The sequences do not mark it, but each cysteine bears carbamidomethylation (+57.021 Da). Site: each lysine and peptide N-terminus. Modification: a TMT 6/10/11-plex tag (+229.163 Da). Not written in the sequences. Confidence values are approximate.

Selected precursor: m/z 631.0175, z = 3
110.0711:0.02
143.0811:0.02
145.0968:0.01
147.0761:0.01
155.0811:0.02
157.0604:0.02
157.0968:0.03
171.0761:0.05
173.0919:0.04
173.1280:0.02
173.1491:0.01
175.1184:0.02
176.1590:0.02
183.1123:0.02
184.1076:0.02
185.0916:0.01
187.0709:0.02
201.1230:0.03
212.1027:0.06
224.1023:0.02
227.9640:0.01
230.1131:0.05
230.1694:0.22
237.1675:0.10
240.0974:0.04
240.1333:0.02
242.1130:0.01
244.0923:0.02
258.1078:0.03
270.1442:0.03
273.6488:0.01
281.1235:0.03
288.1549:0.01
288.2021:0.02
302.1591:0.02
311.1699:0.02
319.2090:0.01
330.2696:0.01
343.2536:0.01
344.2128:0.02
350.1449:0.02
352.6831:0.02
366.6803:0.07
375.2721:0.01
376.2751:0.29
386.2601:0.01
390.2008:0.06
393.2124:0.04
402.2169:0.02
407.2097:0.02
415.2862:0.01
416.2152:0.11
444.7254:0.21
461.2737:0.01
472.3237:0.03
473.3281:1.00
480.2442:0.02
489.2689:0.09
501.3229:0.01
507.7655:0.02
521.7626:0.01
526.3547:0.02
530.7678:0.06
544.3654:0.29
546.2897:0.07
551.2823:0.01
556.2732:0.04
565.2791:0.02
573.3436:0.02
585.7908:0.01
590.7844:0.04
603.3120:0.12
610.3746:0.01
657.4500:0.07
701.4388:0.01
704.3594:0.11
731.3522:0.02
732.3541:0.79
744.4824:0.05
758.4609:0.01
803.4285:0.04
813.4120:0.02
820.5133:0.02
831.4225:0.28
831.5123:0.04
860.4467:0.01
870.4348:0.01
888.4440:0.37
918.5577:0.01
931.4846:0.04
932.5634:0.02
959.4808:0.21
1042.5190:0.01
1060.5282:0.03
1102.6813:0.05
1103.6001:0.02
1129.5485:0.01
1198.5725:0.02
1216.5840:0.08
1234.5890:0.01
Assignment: CVGGEVGATSSLAPK
Confidence in the match: high, 99%
Molecular formula: C75[13C]8H141N19[15N]2O26S
Calculated monoisotopic mass: 1890.0286 Da
Protein match: Large ribosomal subunit protein uL11 (RpL12, Q4V5X9)
Location: 159-173
Neutral mass: 1890.031 Da
Order not fixed by the main ion series: none
Assignments:
  145.0968 internal AT-CO
  155.0811 internal AT-H2O
  157.0968 internal VG
  173.0919 internal AT
  173.1280 internal SL-CO
  183.1123 internal SL-H2O
  187.0709 internal GE
  201.1230 internal SL
  212.1027 internal GAT-H2O
  230.1131 internal GAT
  230.1694 intact tag
  237.1675 y2²⁺
  244.0923 internal GGE
  270.1442 internal SSL-H2O
  288.1549 internal SSL
  376.2751 y1
  390.2008 b1
  461.2737 a2
  473.3281 y2
  489.2689 b2
  526.3547 y3-H2O
  544.3654 y3
  546.2897 b3
  603.3120 b4
  657.4500 y4
  704.3594 a5
  732.3541 b5
  744.4824 y5
  803.4285 a6
  813.4120 b6-H2O
  831.4225 b6
  831.5123 y6
  860.4467 a7
  870.4348 b7-H2O
  888.4440 b7
  931.4846 a8
  932.5634 y7
  959.4808 b8
  1042.5190 b9-H2O
  1060.5282 b9
  1129.5485 b10-H2O
  1216.5840 b11-H2O
  1234.5890 b11

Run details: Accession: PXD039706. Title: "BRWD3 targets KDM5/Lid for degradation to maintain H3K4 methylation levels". The biological material was derived from Drosophila melanogaster. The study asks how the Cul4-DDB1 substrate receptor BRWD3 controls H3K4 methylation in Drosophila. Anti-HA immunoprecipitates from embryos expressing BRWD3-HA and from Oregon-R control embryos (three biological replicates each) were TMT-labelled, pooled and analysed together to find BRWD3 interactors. The sample: material: embryos; time: 18-24 h after egg laying; extract: anti-HA immunoprecipitation; mixed conditions: BRWD3-HA IP and Oregon-R control IP, 3 replicates each. Digestion was done with trypsin. Instrument and fragmentation method: Orbitrap Fusion, HCD.